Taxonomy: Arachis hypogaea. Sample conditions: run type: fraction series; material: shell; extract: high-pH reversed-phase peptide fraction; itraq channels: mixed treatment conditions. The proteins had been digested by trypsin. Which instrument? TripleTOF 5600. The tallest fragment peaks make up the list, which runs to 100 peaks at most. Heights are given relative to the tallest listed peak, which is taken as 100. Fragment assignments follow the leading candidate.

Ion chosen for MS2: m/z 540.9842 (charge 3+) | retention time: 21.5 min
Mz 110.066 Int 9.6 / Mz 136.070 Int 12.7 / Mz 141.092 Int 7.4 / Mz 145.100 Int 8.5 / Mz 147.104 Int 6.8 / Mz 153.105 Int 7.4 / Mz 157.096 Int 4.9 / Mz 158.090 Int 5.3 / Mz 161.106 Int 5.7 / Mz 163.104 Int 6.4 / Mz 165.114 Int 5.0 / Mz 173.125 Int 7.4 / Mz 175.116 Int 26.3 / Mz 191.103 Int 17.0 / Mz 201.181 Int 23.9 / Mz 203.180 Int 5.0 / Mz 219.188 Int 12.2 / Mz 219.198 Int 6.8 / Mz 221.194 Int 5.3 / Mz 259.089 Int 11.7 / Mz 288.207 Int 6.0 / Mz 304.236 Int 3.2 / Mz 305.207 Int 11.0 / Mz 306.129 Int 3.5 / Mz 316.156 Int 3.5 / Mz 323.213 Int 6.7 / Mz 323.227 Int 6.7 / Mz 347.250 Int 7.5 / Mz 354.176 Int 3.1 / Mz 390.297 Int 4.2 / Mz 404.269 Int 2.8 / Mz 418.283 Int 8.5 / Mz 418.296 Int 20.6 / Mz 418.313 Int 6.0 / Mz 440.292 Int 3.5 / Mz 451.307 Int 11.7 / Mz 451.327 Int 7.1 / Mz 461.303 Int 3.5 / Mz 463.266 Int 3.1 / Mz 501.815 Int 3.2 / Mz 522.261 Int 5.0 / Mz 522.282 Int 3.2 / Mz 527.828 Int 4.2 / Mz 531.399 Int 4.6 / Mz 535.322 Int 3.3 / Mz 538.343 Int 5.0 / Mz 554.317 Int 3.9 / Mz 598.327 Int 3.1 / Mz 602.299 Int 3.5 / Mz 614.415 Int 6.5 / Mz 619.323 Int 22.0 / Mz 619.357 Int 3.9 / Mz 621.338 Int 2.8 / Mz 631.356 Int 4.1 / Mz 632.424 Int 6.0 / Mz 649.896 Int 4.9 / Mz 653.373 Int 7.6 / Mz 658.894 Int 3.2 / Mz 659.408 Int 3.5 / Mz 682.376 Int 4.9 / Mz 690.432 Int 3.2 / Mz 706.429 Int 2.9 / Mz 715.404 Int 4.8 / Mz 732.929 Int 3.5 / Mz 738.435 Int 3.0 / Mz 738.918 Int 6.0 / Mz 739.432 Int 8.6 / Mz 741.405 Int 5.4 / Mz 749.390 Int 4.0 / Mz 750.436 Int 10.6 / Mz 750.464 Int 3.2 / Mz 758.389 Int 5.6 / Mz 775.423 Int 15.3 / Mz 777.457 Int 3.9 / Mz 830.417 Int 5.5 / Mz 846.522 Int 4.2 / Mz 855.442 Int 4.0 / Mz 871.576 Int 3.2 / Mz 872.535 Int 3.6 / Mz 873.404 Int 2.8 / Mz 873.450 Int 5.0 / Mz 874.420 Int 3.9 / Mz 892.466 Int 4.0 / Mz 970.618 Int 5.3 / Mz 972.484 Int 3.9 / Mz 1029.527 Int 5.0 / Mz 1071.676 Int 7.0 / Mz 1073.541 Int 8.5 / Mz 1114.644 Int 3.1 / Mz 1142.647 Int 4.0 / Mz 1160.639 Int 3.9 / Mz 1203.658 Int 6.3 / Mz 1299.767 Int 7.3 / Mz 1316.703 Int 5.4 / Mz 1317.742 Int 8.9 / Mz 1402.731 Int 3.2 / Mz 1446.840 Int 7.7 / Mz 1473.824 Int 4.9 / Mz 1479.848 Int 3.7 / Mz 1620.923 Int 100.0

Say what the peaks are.
175.116: y1 +R
522.261: y4 +FAE
619.323: y5 +P
775.423: y6 +R
1203.658: y10
418.296: b1 +[iTRAQ8plex]-L
632.424: b3 +IT
846.522: b5 +VD
501.815: b6(2+) +R
659.408: b9(2+) +PFA
1446.840: b10 +E
158.090: y1-NH3
602.299: y5-NH3
758.389: y6-NH3
873.404: y7-NH3
972.484: y8-NH3
1073.541: y9-NH3
614.415: b3-H2O
1299.767: b9-H2O
715.404: b10-NH3(2+)
390.297: a1
1620.923: precursor

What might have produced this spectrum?
[iTRAQ8plex]-LITVDRPFAER [0.99]